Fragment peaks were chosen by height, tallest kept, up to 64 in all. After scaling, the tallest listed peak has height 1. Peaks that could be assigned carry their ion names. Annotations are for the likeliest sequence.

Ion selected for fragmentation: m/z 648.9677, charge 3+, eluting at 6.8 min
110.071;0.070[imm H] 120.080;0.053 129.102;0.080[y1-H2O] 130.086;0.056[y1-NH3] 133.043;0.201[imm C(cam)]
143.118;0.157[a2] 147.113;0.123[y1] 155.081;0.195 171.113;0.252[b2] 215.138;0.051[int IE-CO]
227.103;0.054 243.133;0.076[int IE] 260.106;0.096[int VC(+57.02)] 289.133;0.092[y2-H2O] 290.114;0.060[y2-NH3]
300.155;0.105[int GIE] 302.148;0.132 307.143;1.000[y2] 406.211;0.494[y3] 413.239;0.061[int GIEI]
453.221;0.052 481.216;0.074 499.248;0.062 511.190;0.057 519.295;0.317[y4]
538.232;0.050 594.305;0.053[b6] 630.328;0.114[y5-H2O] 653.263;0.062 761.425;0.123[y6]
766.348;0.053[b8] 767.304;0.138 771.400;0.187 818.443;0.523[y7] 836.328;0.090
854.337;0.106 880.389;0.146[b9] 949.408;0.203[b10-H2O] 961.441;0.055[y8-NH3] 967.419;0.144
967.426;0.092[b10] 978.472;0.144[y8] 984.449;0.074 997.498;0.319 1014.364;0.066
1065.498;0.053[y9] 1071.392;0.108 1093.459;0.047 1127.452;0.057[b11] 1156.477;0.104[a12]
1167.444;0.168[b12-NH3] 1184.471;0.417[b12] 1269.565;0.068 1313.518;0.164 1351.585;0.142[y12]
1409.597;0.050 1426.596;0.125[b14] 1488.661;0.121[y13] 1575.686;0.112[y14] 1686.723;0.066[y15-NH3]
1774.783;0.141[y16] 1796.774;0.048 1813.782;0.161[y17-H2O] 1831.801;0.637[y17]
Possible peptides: {"IGAQSHGDNSC(+57.02)GIEIVC(+57.02)K": 0.99}
Mods: carbamidomethylation on C11 and carbamidomethylation on C17
Theoretical neutral mass: 1943.8829 Da
Precursor mass error: -0.9 ppm
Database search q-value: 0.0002
Residues whose order the peaks leave open: A3-Q4, G7-D8, I13-E14

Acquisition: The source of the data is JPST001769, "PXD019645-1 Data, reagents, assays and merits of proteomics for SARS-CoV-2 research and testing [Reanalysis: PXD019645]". The enzyme used for digestion was trypsin. Data acquired on Orbitrap Fusion Lumos.